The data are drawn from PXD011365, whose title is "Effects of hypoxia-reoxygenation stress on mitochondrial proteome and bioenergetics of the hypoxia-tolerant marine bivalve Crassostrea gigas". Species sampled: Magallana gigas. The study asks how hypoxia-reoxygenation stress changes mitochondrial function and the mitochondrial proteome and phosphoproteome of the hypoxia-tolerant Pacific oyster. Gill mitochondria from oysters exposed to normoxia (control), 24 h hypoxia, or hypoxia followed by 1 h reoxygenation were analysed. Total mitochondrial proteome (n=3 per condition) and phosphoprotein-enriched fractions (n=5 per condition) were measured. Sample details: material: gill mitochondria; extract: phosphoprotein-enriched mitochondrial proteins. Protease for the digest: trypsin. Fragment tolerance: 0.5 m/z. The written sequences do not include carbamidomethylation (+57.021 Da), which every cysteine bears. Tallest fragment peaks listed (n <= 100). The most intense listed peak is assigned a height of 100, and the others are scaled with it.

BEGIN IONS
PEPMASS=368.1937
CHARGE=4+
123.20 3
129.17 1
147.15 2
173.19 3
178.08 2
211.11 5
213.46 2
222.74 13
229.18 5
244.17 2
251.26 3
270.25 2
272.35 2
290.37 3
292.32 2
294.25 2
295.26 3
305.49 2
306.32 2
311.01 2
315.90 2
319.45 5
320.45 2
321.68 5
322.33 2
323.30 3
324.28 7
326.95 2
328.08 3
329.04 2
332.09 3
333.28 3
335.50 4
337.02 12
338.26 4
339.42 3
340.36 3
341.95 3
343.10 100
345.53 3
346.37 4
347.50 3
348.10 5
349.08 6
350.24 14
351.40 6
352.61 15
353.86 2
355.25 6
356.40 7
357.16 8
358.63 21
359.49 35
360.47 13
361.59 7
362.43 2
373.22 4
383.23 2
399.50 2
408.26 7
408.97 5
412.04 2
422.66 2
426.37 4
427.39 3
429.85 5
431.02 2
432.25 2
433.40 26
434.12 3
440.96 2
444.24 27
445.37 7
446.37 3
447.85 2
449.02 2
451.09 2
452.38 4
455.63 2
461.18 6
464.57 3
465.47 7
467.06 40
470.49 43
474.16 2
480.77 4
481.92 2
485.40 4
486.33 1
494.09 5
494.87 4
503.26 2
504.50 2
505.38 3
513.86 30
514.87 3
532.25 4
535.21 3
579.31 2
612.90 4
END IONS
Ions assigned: 358.63 y6^2+, 513.86 y9^2+, 343.10 y9^3+, 433.40 y11^3+, 467.06 y12^3+, 444.24 b4, 222.74 b4^2+, 337.02 y9-H2O^3+, 445.37 b4 isotope
Likeliest peptide: ATRDPNVHSM[+15.9949]VVK - near certain
Theoretical neutral mass: 1468.7456 Da
Precursor mass error: +0.0 ppm
Matched intensity: 41%
Bond coverage: 4 of 12
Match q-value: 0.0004
Order not shown by the fragments: R3-D4, P5-V7, H8-K13